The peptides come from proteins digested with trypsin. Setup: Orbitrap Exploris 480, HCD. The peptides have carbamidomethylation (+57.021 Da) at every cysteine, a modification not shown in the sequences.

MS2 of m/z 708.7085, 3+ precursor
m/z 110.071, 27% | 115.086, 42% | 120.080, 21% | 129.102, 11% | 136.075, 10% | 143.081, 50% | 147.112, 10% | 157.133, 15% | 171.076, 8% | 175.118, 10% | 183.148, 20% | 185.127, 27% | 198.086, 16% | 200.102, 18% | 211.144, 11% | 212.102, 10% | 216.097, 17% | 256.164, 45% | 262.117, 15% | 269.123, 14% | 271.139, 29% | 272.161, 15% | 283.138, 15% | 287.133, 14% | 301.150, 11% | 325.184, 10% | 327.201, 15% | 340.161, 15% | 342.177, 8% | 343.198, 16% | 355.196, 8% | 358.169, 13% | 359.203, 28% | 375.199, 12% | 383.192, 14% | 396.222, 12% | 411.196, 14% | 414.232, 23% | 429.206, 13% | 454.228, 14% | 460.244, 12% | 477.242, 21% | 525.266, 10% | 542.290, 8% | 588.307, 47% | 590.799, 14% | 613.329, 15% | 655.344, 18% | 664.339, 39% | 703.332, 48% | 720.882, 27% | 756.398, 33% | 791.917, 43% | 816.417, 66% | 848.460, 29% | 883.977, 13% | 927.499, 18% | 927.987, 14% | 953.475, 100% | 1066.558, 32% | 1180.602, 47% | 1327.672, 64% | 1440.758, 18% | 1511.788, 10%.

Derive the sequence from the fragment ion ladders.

Precursor: m/z 708.7085; charge: 3+; neutral mass: 2123.104 Da.

Here is the y series, read from the C-terminus and starting from water plus a proton (19.018):
y1 175.118: +156.100 = R
y3 359.203: +184.085 = a gap (could be P + S, in either order)
y4 460.244: +101.041 = T
y5 588.307: +128.063 = Q
y6 703.332: +115.025 = D
y7 816.417: +113.085 = L/I
y8 953.475: +137.058 = H
y9 1066.558: +113.083 = L/I
y10 1180.602: +114.044 = N
y11 1327.672: +147.070 = F
y12 1440.758: +113.086 = L/I
y13 1511.788: +71.030 = A
Spacing between the final y ion and MH+: 612.32 = residues left unassigned

b fragments, read from the N-terminus, starting with one proton (1.007):
b2 143.081: +142.074 = a gap consistent with A + A
b3 271.139: +128.058 = Q
b4 358.169: +87.030 = S
b5 429.206: +71.037 = A
b6 542.290: +113.084 = L/I
b7 613.329: +71.039 = A

These steps get as far as [gap 142.074]QSALAALFNLHLDQT[gap 184.085]R, leaving the gaps open. I and L are not distinguished.

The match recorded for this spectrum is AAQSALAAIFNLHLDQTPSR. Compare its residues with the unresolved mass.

Gap 142.074 -> AA (142.074)
Gap 184.085 -> PS (184.085)
The whole peptide comes to 2123.112 Da, against 2123.104 measured.

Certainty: 99%
Fragment matches: 110.07 = immonium H; 115.09 = a2; 120.08 = immonium F; 143.08 = b2; 157.13 = internal AL-CO; 175.12 = y1; 185.13 = internal AL; 198.09 = internal QS-H2O; 200.10 = internal AQ; 216.10 = internal QS; 256.16 = internal ALA; 262.12 = internal FN; 269.12 = internal AQS-H2O; 271.14 = b3; 272.16 = internal SAL; 287.13 = internal AQS; 327.20 = internal ALAA; 340.16 = b4-H2O; 342.18 = y3-NH3; 343.20 = internal SALA; 358.17 = b4; 359.20 = y3; 375.20 = internal IFN; 411.20 = b5-H2O; 429.21 = b5; 460.24 = y4; 477.24 = y8++; 525.27 = b6-NH3; 542.29 = b6; 588.31 = y5; 590.80 = y10++; 613.33 = b7; 664.34 = y11++; 703.33 = y6; 720.88 = y12++; 756.40 = y13++; 791.92 = y14++; 816.42 = y7; 848.46 = y15++; 883.98 = y16++; 927.50 = y17++; 953.48 = y8; 1066.56 = y9; 1180.60 = y10; 1327.67 = y11; 1440.76 = y12; 1511.79 = y13